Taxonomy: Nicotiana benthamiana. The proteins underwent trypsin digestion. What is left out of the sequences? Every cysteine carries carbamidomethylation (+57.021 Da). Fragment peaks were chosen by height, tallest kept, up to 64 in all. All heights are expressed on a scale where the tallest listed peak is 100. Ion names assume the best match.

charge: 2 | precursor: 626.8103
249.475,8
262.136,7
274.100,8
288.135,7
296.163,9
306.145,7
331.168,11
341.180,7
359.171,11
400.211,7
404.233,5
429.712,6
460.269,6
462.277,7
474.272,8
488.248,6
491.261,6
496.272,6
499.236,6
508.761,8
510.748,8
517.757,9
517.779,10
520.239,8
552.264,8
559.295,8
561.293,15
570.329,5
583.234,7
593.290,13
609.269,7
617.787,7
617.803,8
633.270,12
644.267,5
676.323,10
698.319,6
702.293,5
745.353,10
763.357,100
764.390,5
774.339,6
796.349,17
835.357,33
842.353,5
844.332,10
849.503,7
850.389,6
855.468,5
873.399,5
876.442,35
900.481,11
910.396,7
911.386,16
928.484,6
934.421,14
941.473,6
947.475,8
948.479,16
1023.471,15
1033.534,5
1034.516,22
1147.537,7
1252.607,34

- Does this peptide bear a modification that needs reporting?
  No modification to report.

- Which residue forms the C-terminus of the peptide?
  Arginine, i.e. R.

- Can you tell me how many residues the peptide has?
  12 residues long.

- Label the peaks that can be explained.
  288.135,b3-H2O+
306.145,b3+
359.171,b4-H2O+
429.712,y8-H2O++
474.272,y4+
508.761,y10-H2O++
517.757,y10++
559.295,b6-H2O+
561.293,y5+
617.803,precursor-H2O++
676.323,y6+
745.353,y7-H2O+
763.357,y7+
876.442,y8+
947.475,y9+
1034.516,y10+
1252.607,precursor+

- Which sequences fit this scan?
  FASAISDSGEIR
Probability correct: 99%

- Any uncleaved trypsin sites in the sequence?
  No site was missed.

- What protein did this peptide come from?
  D-3-phosphoglycerate dehydrogenase (LOC104213535, A0A1U7VG93, Nicotiana sylvestris), residues 488 to 499 (not unique: other genes encoding it, 3).

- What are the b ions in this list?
  b3.

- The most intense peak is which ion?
  The peak at m/z 763.357 is y7+: the last 7 residues (SDSGEIR), charge 1+.